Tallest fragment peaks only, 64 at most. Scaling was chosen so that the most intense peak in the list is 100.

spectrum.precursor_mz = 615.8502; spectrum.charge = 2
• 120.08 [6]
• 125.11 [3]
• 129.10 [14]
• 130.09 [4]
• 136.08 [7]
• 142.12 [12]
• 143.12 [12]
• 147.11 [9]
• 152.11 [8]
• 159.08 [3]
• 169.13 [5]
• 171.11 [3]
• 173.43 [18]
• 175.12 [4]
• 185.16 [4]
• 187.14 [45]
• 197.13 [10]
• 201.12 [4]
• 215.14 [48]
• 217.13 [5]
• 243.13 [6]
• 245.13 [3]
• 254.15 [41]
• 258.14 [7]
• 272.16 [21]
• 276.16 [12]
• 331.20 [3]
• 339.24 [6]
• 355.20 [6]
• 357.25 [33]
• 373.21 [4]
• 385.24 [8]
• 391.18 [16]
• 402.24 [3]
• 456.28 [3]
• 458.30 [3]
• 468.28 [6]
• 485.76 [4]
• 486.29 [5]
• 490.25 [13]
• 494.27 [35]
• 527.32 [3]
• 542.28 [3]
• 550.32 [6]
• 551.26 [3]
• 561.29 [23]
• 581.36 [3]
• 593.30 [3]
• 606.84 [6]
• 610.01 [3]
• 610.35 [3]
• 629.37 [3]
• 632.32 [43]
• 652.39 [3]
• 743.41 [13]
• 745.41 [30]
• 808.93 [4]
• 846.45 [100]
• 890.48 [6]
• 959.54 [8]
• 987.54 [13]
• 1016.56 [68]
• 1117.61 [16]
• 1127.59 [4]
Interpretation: LTGITLAAVDEK
Match probability: 99%
Modifications: none | Precursor error: -0.7 ppm | Bonds covered: 11 of 11 | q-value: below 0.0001 | Order taken from the database: none
Peak identities:
• 120.08 [6] (unknown)
• 125.11 [3] (unknown)
• 129.10 [14] (y1-H2O)
• 130.09 [4] (y1-NH3)
• 136.08 [7] (unknown)
• 142.12 [12] (unknown)
• 143.12 [12] (int GI-CO)
• 147.11 [9] (y1)
• 152.11 [8] (unknown)
• 159.08 [3] (int TG)
• 169.13 [5] (unknown)
• 171.11 [3] (int GI)
• 173.43 [18] (unknown)
• 175.12 [4] (unknown)
• 185.16 [4] (unknown)
• 187.14 [45] (a2)
• 197.13 [10] (b2-H2O)
• 201.12 [4] (unknown)
• 215.14 [48] (b2)
• 217.13 [5] (unknown)
• 243.13 [6] (unknown)
• 245.13 [3] (unknown)
• 254.15 [41] (b3-H2O)
• 258.14 [7] (y2-H2O)
• 272.16 [21] (b3)
• 276.16 [12] (y2)
• 331.20 [3] (unknown)
• 339.24 [6] (unknown)
• 355.20 [6] (unknown)
• 357.25 [33] (a4)
• 373.21 [4] (y7++)
• 385.24 [8] (b4)
• 391.18 [16] (y3)
• 402.24 [3] (unknown)
• 456.28 [3] (unknown)
• 458.30 [3] (a5)
• 468.28 [6] (b5-H2O)
• 485.76 [4] (unknown)
• 486.29 [5] (b5)
• 490.25 [13] (y4)
• 494.27 [35] (unknown)
• 527.32 [3] (unknown)
• 542.28 [3] (unknown)
• 550.32 [6] (unknown)
• 551.26 [3] (unknown)
• 561.29 [23] (y5)
• 581.36 [3] (b6-H2O)
• 593.30 [3] (unknown)
• 606.84 [6] (prec-H2O++)
• 610.01 [3] (unknown)
• 610.35 [3] (unknown)
• 629.37 [3] (unknown)
• 632.32 [43] (y6)
• 652.39 [3] (unknown)
• 743.41 [13] (unknown)
• 745.41 [30] (y7)
• 808.93 [4] (unknown)
• 846.45 [100] (y8)
• 890.48 [6] (unknown)
• 959.54 [8] (y9)
• 987.54 [13] (unknown)
• 1016.56 [68] (y10)
• 1117.61 [16] (y11)
• 1127.59 [4] (unknown)

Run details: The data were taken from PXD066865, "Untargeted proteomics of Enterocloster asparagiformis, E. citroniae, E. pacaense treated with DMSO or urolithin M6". Sample details: material: cell lysate; treatment: vehicle (DMSO); time: 4 h. Digested with trypsin. Acquisition instrument: Orbitrap Fusion.